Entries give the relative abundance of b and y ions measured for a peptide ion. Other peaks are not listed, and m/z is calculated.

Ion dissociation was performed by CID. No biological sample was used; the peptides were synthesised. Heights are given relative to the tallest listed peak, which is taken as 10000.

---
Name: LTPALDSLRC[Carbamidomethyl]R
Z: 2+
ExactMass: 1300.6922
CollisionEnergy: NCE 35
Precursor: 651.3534
mz: [215.139,335.150,346.187,383.229,403.701,460.243,491.251,495.761,496.313,544.287,594.811,604.335,611.340,691.367,806.394,919.478,967.557,1087.568,1127.588]
ab: [100,500,3601,200,200,200,200,200,200,10000,800,200,600,3201,400,200,400,400,600]
label: ["b2","y2","y5++","b4","y6++","y7++","y3","y8++","b5","y9++","y10++","y4","b6","y5","y6","y7","b9","y9","b10"]

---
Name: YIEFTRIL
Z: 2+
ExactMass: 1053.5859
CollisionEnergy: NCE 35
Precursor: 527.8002
mz: [245.186,277.155,389.727,401.287,406.197,446.269,462.253,502.335,553.266,649.403,654.313,778.446,810.414,891.530,923.499]
ab: [500,3301,200,700,2500,300,2400,1400,400,2900,400,10000,1200,300,1300]
label: ["y2","b2","y6++","y3","b3","y7++","b7++","y4","b4","y5","b5","y6","b6","y7","b7"]

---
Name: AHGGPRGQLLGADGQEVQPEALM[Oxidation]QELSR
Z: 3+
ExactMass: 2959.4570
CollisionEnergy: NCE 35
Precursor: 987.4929
mz: [375.235,494.278,504.278,595.298,615.821,632.336,644.331,659.327,708.861,761.380,773.383,779.372,822.416,865.923,874.464,886.445,892.456,923.436,934.972,958.955,963.493,999.493,1035.012,1044.007,1044.570,1091.554,1092.535,1100.549,1115.607,1165.071,1189.588,1193.089,1229.101,1230.634,1271.140,1287.655,1293.622,1317.647,1319.666,1350.164,1376.688,1393.680,1415.714,1416.715,1544.756,1545.758,1643.825,1730.838,1771.883]
ab: [200,100,200,800,600,300,100,100,700,300,2300,600,3899,500,700,10000,600,700,600,500,800,700,500,100,300,600,600,200,400,600,5298,300,200,900,100,200,400,1400,400,600,900,300,100,500,100,300,200,200,300]
label: ["y3","b10++","y4","y10++","b13++","y5","b14++","y11++","y12++","b8","y13++","y6","b17++","y15++","b9","b18++","y7","y16++","b19++","y17++","y8","b20++","b21++","y19++","b11","b22++","y9","y20++","b12","b23++","y10","y22++","b24++","b13","y23++","b14","b25++","y11","y24++","b26++","y26++","b27++","b15","y12","b16","y13","b17","y15","b18"]

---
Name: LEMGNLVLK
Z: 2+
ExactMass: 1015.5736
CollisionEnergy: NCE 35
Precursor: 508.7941
mz: [147.113,243.134,260.197,359.265,374.174,387.731,431.196,452.252,472.349,643.414,757.391,774.454,870.475,903.497]
ab: [100,3601,400,300,500,200,100,200,200,1700,300,10000,400,500]
label: ["y1","b2","y2","y3","b3","y7++","b4","y8++","y4","y6","b7","y7","b8","y8"]

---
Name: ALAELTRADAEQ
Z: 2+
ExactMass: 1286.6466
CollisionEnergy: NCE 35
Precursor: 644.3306
mz: [185.128,256.166,276.119,345.164,347.156,385.208,413.743,452.230,462.183,471.256,498.292,506.775,516.751,533.220,552.270,571.296,599.340,608.812,689.321,755.441,790.369,826.478,903.453,941.505,1012.542,1032.496,1103.533,1141.585]
ab: [100,400,1500,200,2000,1300,200,300,1600,300,1600,500,500,3000,2000,3701,1400,700,2400,4900,4500,3701,3501,7100,8398,1300,1200,10000]
label: ["b2","b3","y2","y6++","y3","b4","b8++","y8++","y4","b9++","b5","b10++","y9++","y5","y10++","b11++","b6","y11++","y6","b7","y7","b8","y8","b9","b10","y9","y10","b11"]

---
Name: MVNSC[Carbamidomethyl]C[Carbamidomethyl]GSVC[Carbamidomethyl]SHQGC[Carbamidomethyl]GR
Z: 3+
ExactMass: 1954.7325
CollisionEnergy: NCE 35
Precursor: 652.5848
mz: [231.116,345.159,357.659,401.175,432.191,449.193,481.190,530.724,574.240,577.251,592.222,602.751,682.766,714.310,754.281,762.782,806.298,863.319,912.853,961.373]
ab: [800,600,200,200,300,200,400,500,300,400,300,1600,2100,100,300,2400,3799,10000,1300,100]
label: ["b2","b3","y6++","y7++","b4","y4","y8++","y9++","y10++","y5","b5","y11++","y12++","y6","b13++","y13++","y14++","y15++","y16++","y8"]